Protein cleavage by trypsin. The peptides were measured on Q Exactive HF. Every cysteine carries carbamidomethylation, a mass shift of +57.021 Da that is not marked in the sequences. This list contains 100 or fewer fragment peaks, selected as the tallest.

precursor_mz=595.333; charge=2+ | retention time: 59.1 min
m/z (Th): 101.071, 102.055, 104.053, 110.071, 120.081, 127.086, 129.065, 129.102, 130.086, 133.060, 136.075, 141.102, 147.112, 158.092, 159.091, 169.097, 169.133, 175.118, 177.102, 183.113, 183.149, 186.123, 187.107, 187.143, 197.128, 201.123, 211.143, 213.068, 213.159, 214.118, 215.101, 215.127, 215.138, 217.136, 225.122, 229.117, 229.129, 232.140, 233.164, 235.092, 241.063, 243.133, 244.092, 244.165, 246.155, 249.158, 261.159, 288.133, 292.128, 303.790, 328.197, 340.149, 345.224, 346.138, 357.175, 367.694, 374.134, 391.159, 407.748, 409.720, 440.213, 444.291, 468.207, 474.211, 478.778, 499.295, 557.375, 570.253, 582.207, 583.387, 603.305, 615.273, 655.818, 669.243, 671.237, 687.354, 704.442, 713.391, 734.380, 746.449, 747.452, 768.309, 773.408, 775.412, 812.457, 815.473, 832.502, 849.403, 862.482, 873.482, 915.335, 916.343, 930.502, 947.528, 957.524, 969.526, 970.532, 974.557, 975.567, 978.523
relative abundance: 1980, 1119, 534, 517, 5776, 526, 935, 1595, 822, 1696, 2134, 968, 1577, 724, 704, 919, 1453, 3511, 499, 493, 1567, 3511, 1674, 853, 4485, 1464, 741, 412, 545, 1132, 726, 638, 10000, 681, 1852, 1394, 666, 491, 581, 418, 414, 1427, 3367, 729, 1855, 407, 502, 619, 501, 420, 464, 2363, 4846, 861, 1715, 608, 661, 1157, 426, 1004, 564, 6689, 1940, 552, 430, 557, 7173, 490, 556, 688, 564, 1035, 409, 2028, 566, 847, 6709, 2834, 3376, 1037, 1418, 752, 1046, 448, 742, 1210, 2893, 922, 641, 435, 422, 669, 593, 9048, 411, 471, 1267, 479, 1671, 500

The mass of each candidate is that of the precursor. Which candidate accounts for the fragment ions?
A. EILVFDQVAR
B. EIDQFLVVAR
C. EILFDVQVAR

The answer is B, EIDQFLVVAR.

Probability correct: 0.99
Ion assignments: {"101.071": "imm Q", "102.055": "a1", "120.081": "imm F", "158.092": "y1-NH3", "175.118": "y1", "201.123": "ID-CO internal", "213.159": "LV internal", "215.138": "a2", "225.122": "b2-H2O", "229.117": "ID internal", "229.129": "y2-NH3", "233.164": "FL-CO internal", "243.133": "b2", "244.092": "DQ internal", "246.155": "y2", "261.159": "FL internal", "328.197": "y3-NH3", "340.149": "b3-H2O", "345.224": "y3", "357.175": "IDQ internal", "391.159": "DQF internal", "444.291": "y4", "468.207": "b4-H2O", "557.375": "y5", "615.273": "b5-H2O", "704.442": "y6", "815.473": "y7-NH3", "832.502": "y7", "930.502": "y8-NH3", "947.528": "y8"}